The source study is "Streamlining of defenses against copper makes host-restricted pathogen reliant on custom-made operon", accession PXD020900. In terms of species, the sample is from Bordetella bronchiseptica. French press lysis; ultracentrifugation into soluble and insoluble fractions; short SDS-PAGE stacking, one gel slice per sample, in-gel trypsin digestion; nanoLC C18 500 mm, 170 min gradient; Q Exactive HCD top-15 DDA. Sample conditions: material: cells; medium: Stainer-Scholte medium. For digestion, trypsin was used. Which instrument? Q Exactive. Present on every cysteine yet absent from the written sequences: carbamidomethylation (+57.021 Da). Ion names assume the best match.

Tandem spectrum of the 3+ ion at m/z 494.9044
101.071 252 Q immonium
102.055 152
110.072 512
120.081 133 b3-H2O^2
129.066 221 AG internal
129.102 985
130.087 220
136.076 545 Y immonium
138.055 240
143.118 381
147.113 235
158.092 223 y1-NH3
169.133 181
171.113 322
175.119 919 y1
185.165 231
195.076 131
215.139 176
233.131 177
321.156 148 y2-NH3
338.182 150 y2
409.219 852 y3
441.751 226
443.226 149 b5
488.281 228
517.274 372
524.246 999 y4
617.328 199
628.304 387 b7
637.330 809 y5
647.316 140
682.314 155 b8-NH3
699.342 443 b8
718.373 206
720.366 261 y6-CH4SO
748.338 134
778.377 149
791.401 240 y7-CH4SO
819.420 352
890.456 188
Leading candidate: KAGADGQAM[Oxidation]IDAYR 0.99
Modifications: oxidation on M9 | Molecular formula: C61H99N19O22S | Error: -1.3 ppm | Share of listed intensity explained: 53% | Bond coverage: 8 of 13 | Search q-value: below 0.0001 | From protein: Exported protein (BB2985, A0A0H3LNM5) | Location: 346-359 | Species: Bordetella bronchiseptica | Precursor neutral mass: 1481.691 Da | Residues the ladder does not order: K1-D5, G6-Q7
Likely also present: VATTELAER (2+), giving b2 171.11 | y4 488.28 | y5 617.33 | y6 718.37 | y7 819.42 | y8 890.46